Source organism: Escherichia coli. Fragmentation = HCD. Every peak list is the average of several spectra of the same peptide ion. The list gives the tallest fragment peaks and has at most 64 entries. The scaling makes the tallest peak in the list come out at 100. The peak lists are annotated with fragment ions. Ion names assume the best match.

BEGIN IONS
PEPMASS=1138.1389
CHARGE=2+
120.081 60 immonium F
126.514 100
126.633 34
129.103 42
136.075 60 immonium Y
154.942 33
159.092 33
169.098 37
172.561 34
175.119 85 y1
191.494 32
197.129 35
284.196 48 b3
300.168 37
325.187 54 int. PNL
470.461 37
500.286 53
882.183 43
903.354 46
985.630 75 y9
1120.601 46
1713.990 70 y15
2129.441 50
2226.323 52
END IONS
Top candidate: VALMM[+15.9949]PNLLQYPVALFGILR - 35% / VALM[+15.9949]MPNLLQYPVALFGILR - 20% / something else - 45%